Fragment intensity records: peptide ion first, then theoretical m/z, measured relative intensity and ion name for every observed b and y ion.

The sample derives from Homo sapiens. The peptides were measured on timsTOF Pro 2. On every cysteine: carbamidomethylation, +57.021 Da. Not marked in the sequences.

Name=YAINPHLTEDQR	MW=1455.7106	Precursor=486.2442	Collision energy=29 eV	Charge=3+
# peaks
* 303.178, int 67 y2
* 449.723, int 70 y7(2+)
* 462.235, int 37 b4
* 498.249, int 81 y8(2+)
* 547.247, int 99 y4
* 555.270, int 75 y9(2+)
* 559.287, int 43 b5
* 611.812, int 51 y10(2+)
* 647.331, int 86 y11(2+)
* 648.295, int 100 y5
* 696.346, int 62 b6
* 761.379, int 80 y6
* 898.438, int 46 y7
* 995.490, int 70 y8

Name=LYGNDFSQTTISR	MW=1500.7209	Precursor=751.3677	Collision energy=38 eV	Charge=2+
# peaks
* 262.151, int 29 y2
* 334.176, int 44 b3
* 375.235, int 21 y3
* 476.283, int 47 y4
* 563.246, int 21 b5
* 577.330, int 20 y5
* 705.389, int 26 y6
* 710.314, int 22 b6
* 792.421, int 100 y7
* 939.489, int 34 y8
* 1026.453, int 26 b9
* 1054.516, int 25 y9
* 1225.581, int 38 y11
* 1240.584, int 19 b11
* 1327.616, int 22 b12

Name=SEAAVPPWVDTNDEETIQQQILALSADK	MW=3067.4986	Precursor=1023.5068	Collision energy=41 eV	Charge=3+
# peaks
* 288.119, int 47 b3
* 333.177, int 36 y3
* 359.156, int 42 b4
* 420.209, int 39 y4
* 458.225, int 100 b5
* 533.293, int 33 y5
* 555.277, int 33 b6
* 604.330, int 27 y6
* 607.841, int 31 y11(2+)
* 664.383, int 48 y12(2+)
* 717.414, int 43 y7
* 830.498, int 9 y8
* 838.409, int 16 b8
* 937.478, int 50 b9
* 958.484, int 39 y17(2+)
* 958.557, int 10 y9
* 1086.615, int 22 y10
* 1214.674, int 39 y11
* 1306.148, int 23 y23(2+)
* 1327.758, int 27 y12
* 1355.682, int 48 y24(2+)

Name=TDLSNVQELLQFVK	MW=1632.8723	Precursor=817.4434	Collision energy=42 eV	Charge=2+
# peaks
* 217.082, int 24 b2
* 330.166, int 27 b3
* 393.250, int 58 y3
* 417.198, int 43 b4
* 521.308, int 34 y4
* 531.241, int 26 b5
* 630.309, int 56 b6
* 634.392, int 43 y5
* 747.476, int 81 y6
* 758.368, int 28 b7
* 876.519, int 73 y7
* 887.411, int 19 b8
* 1000.495, int 16 b9
* 1004.578, int 100 y8
* 1103.646, int 14 y9
* 1113.579, int 17 b10
* 1217.689, int 56 y10
* 1241.637, int 35 b11
* 1304.721, int 29 y11
* 1417.805, int 11 y12

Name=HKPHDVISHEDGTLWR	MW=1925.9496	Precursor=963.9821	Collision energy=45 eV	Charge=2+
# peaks
* 632.352, int 86 y5
* 714.368, int 100 b6
* 747.378, int 35 y6
* 876.421, int 71 y7
* 1013.480, int 50 y8
* 1100.512, int 48 y9
* 1295.613, int 92 b11

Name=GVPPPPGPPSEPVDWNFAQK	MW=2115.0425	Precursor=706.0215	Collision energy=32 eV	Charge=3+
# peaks
* 275.171, int 96 y2
* 351.203, int 92 b4
* 552.777, int 66 y9(2+)
* 607.320, int 67 y5
* 617.299, int 100 y10(2+)
* 699.382, int 47 b8
* 908.426, int 99 y7
* 980.484, int 49 y18(2+)
* 1104.547, int 91 y9

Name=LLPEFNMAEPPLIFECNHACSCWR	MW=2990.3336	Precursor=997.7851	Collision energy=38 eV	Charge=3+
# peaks
* 453.271, int 65 b4
* 600.339, int 96 b5
* 714.382, int 72 b6
* 763.790, int 18 y11(2+)
* 768.292, int 35 y5
* 820.332, int 69 y12(2+)
* 839.329, int 94 y6
* 845.423, int 50 b7
* 916.460, int 40 b8
* 973.927, int 100 y15(2+)
* 976.388, int 89 y7
* 1038.448, int 62 y16(2+)
* 1045.502, int 40 b9
* 1073.966, int 77 y17(2+)
* 1112.532, int 43 b19(2+)
* 1139.487, int 87 y18(2+)
* 1270.042, int 87 y20(2+)
* 1334.564, int 41 y21(2+)
* 1383.090, int 43 y22(2+)

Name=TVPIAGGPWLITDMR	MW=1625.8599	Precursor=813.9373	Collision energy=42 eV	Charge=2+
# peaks
* 306.159, int 81 y2
* 482.297, int 60 b5
* 522.234, int 100 y4
* 596.340, int 88 b7
* 635.318, int 64 y5
* 748.402, int 36 y6
* 934.482, int 95 y7
* 1031.534, int 55 y8
* 1088.556, int 14 y9
* 1145.577, int 42 y10
* 1216.614, int 79 y11
* 1329.698, int 41 y12
* 1426.751, int 50 y13

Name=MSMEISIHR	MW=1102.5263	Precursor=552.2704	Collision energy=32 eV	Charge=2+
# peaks
* 312.178, int 22 y2
* 512.294, int 52 y4
* 625.378, int 100 y5
* 754.421, int 91 y6
* 885.461, int 25 y7
* 929.422, int 29 b8
* 972.493, int 20 y8

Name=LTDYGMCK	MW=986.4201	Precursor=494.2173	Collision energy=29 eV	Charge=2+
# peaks
* 307.143, int 76 y2
* 438.184, int 49 y3
* 495.205, int 62 y4
* 658.269, int 100 y5
* 773.296, int 51 y6
* 841.322, int 68 b7
* 874.343, int 54 y7